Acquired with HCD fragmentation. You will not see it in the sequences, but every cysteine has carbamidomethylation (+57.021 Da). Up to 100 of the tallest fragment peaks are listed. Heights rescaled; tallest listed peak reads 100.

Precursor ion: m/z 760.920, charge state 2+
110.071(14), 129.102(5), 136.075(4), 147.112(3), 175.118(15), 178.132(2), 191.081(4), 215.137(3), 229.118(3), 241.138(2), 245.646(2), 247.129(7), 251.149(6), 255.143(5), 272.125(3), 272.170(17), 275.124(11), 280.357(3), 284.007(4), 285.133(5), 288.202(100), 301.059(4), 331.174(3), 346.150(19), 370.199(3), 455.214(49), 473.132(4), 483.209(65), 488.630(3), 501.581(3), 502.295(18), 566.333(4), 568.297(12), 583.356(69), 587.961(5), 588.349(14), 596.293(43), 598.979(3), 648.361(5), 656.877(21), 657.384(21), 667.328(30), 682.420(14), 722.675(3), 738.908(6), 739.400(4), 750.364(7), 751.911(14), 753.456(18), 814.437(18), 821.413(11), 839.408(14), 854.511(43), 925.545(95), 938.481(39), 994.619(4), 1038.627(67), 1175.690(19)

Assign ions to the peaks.
y1 +R at 175.118, y2 +P at 272.170, y5 +PLT at 583.356, y6 +V at 682.420, y7 +A at 753.456, y8 +T at 854.511, y9 +A at 925.545, y10 +L at 1038.627, y11 +H at 1175.690, y11²⁺ at 588.349, y12²⁺ +H at 656.877, b3 +[Gln->pyro-Glu]-QPH at 346.150, b4 +H at 483.209, b5 +L at 596.293, b6 +A at 667.328, b8 +TA at 839.408, b9 +V at 938.481, y2-NH3 at 255.143, y5-NH3 at 566.333, y12-NH3²⁺ at 648.361, b2-H2O at 191.081, b7-H2O at 750.364, b8-H2O at 821.413, a4 at 455.214, a5 at 568.297, prec-H2O²⁺ at 751.911, LT internal at 215.137, HH-CO internal at 247.129, HL internal at 251.149, HH internal at 275.124, immonium H at 110.071, y12²⁺+i at 657.384

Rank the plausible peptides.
{"[Gln->pyro-Glu]-QPHHLATAVPLTPR": 0.99}